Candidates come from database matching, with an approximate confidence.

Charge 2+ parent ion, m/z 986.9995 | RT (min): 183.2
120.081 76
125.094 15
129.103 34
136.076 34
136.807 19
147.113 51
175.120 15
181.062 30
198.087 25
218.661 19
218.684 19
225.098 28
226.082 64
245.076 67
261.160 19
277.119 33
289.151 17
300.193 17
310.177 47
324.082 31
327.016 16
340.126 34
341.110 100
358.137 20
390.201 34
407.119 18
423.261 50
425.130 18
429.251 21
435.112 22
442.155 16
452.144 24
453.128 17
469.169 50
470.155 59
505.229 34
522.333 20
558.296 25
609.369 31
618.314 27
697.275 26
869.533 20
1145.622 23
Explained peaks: 147.113 (y1+); 310.177 (y2+); 423.261 (y3+); 522.333 (y4+); 609.369 (y5+); 1145.622 (y9+); 358.137 (b3+); 129.103 (y1-H2O+); 225.098 (b2-H2O+); 226.082 (b2-NH3+); 340.126 (b3-H2O+); 341.110 (b3-NH3+); 469.169 (b4-H2O+); 470.155 (b4-NH3+); 697.275 (b6-H2O+); 245.076 (int(DE)); 261.160 (int(LF)); 277.119 (int(FE)); 300.193 (int(SVL)); 390.201 (int(LFE)); 505.229 (int(DLFE)); 120.081 (immonium F); 136.076 (immonium Y)
Peptide: QNDEIDLFELFSVLYK [good]
PTMs: none | Elemental formula: C92H137N19O29 | Calculated monoisotopic mass: 1971.9830 Da | Share of listed intensity explained: 70% | Cleavages seen: 7 of 15 | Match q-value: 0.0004 | Protein: O-antigen chain length determinant (wzz, B4F1Q0) | Species: Proteus mirabilis

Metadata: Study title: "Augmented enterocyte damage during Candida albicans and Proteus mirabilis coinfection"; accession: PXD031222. Species listed for the study: Candida albicans and Proteus mirabilis HI4320. Sample details: strain: HI4320; medium: KBM cell culture medium; treatment: none (unconditioned medium); time: 5 h. Digestion protease: trypsin. Recorded on Q Exactive HF.